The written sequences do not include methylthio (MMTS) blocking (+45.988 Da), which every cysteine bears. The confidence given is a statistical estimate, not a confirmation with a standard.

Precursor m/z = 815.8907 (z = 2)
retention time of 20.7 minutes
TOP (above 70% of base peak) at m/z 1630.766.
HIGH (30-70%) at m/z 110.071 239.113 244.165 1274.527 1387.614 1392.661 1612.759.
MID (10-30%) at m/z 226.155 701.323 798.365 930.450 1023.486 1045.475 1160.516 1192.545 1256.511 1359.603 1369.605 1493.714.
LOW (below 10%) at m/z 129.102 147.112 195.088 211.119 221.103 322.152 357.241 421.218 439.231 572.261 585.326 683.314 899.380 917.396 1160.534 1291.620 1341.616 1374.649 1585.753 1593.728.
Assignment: HTTVFDN[+0.9840]TEGGNIPK [high, 85%]; else HTTVFDNTEGGN[+0.9840]IPK [very low, 5%]
Chemical formula: C70H107N19O26; Theoretical neutral mass: 1629.7635 Da; Precursor error: +2.1 ppm; Cleavages seen: 10 of 14; Source protein: Transferrin-like domain-containing protein (EOD39_7237, A0A662YXR3); Position in protein: 575-589
Annotated peaks, assuming the first:
| m/z | ion |
|---|---|
| 147.112 | y1 +K |
| 244.165 | y2 +P |
| 930.450 | y9 |
| 1045.475 | y10 +D |
| 1192.545 | y11 +F |
| 1291.620 | y12 +V |
| 1392.661 | y13 +T |
| 1493.714 | y14 +T |
| 239.113 | b2 +HT |
| 439.231 | b4 +TV |
| 701.323 | b6 +FD |
| 917.396 | b8 +N[+0.9840]T |
| 1274.527 | b12 |
| 1387.614 | b13 +I |
| 129.102 | y1-H2O |
| 226.155 | y2-H2O |
| 1374.649 | y13-H2O |
| 221.103 | b2-H2O |
| 322.152 | b3-H2O |
| 421.218 | b4-H2O |
| 683.314 | b6-H2O |
| 899.380 | b8-H2O |
| 1256.511 | b12-H2O |
| 1369.605 | b13-H2O |
| 211.119 | a2 |
| 1630.766 | precursor |
| 110.071 | immonium H |

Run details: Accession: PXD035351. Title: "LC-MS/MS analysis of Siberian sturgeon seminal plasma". The sample under study is from Acipenser baerii. Experimental condition: material: seminal plasma; treatment: LH-RH injection. Peptides were generated by digestion with trypsin. Data acquired on Orbitrap Exploris 480.